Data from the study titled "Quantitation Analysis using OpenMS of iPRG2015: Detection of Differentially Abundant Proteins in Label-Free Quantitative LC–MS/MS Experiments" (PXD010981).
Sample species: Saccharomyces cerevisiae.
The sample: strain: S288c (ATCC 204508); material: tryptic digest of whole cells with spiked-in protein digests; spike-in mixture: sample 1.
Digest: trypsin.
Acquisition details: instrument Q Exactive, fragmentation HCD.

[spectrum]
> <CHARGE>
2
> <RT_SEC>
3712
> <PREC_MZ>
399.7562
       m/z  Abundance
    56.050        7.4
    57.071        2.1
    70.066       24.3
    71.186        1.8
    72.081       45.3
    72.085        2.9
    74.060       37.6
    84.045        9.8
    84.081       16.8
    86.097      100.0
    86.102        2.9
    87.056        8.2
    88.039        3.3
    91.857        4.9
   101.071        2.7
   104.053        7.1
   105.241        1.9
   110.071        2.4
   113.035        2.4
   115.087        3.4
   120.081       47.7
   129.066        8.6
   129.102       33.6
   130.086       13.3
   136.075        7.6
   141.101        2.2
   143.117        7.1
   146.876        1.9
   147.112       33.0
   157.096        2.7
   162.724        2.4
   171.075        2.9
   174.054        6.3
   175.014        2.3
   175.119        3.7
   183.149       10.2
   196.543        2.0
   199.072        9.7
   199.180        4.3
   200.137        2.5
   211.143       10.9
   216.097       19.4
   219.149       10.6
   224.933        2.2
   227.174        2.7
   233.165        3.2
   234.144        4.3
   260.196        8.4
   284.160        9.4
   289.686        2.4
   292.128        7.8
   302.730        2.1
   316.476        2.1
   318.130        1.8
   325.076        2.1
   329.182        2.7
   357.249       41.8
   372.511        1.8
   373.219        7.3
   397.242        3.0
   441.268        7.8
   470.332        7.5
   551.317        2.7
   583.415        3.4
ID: TNLLPLK
Confidence: confident
Other possibilities: none in contention
PTMs: none | Formula: C37H67N9O10 | Theoretical neutral mass: 797.5011 Da | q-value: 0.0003
Ions assigned:
70.07 → imm P
74.06 → a1
84.08 → imm K-NH3
86.10 → imm L/I
87.06 → imm N
129.10 → y1-H2O
130.09 → y1-NH3
147.11 → y1
183.15 → int. LP-CO
199.07 → b2-NH3
199.18 → int. LL-CO
211.14 → int. LP
216.10 → b2
227.17 → int. LL
260.20 → y2
329.18 → b3
357.25 → y3
470.33 → y4
583.42 → y5